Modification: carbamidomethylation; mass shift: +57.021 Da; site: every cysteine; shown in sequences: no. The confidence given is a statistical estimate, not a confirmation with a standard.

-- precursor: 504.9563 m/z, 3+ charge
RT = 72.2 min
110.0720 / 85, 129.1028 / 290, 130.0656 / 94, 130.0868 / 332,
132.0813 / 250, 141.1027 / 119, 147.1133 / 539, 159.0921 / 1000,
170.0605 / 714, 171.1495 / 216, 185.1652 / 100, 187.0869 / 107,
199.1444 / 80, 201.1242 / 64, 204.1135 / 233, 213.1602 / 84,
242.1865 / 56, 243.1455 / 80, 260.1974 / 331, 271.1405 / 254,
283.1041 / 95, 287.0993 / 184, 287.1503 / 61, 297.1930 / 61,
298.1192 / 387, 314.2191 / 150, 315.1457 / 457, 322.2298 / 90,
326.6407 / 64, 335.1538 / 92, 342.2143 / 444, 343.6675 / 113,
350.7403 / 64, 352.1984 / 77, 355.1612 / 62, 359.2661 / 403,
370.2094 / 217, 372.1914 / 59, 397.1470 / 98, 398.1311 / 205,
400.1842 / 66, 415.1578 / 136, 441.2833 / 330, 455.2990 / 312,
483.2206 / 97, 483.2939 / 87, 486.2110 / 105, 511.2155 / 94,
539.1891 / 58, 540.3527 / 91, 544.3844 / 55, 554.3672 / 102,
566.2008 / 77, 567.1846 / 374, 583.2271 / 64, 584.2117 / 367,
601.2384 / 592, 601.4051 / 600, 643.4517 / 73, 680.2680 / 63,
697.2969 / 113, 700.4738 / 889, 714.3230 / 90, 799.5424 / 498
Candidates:
1. WQGNDIVVK(gg)VLK | almost certain
PTMs: a diglycine remnant of ubiquitin on K9; Precursor error: +0.7 ppm; Backbone bonds with an ion: 9 of 11; Protein match: Scaffold protein ILK (ILK, Q13418); Protein positions: 212-223; Measured neutral mass: 1511.847 Da
Identified fragments:
129.1028,y(1)-18
130.0868,y(1)-17
147.1133,y(1)
159.0921,imm. W
171.1495,int. VV-28
185.1652,int. IV-28
199.1444,int. VV
213.1602,int. IV
242.1865,y(2)-18
260.1974,y(2)
287.0993,int. GND
287.1503,a(2)
298.1192,b(2)-17
314.2191,int. VK(gg)-28
315.1457,b(2)
342.2143,int. VK(gg)
350.7403,y(5)^2
359.2661,y(3)
400.1842,int. GNDI
415.1578,int. QGND
441.2833,int. VVK(gg)
455.2990,int. K(gg)VL
486.2110,b(4)
540.3527,int. VVK(gg)V
554.3672,int. IVVK(gg)
583.2271,b(5)-18
584.2117,b(5)-17
601.2384,b(5)
601.4051,y(4)
697.2969,b(6)-17
700.4738,y(5)
714.3230,b(6)
799.5424,y(6)

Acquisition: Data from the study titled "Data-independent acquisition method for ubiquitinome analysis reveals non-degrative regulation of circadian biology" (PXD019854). The specimen is from Homo sapiens. Sample details: strain: U2OS; material: cells; treatment: MG132 (proteasome inhibitor); dose: 10 µM; time: 4 h; medium: DMEM with 10% fetal bovine serum; extract: diGly (K-ε-GG) antibody enrichment; fraction: pool P2. The enzyme used for digestion was trypsin. Instrument: Q Exactive (fragmentation by HCD).